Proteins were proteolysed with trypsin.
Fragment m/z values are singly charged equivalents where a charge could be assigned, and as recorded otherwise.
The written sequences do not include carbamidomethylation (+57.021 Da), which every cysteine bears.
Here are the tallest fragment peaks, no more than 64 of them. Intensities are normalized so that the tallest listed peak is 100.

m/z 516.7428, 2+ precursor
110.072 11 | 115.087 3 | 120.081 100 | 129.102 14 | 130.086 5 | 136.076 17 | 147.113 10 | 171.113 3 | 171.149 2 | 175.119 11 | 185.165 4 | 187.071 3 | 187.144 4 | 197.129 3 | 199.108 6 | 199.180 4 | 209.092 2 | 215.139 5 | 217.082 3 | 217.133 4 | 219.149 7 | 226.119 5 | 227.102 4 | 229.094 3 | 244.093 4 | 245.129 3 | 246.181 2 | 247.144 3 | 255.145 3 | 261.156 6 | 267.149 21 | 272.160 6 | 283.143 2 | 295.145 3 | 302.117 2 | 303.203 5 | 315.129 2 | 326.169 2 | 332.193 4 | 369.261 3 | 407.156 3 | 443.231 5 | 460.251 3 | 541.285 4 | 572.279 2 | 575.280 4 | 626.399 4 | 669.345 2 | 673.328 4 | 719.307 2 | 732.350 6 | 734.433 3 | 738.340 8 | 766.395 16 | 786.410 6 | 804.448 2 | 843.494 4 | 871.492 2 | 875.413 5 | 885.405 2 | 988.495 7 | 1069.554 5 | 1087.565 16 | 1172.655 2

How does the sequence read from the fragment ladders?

From precursor m/z 516.7428 and charge 2+, the neutral mass comes to 1031.471 Da.

Stepping through the y ions from the C-terminus, beginning from water plus a proton (19.018):
y1 147.113: +128.095 = K
y2 261.156: +114.043 = N
y3 332.193: +71.037 = A
y4 460.251: +128.058 = Q
y5 575.280: +115.029 = D
y6 738.340: +163.060 = Y
y7 885.405: +147.065 = F
From the end of the y ladder to the whole peptide (MH+): 147.07 = F

So the match is FFYDQANK, and its mass works out to 1031.471 Da.

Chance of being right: 0.99
Assigned peaks: 120.08 immonium F, 129.10 y1-H2O, 130.09 y1-NH3, 136.08 immonium Y, 147.11 y1, 244.09 int. DQ, 261.16 y2, 267.15 a2, 295.15 b2, 315.13 int. DQA, 332.19 y3, 407.16 int. YDQ, 460.25 y4, 575.28 y5, 738.34 y6, 885.41 y7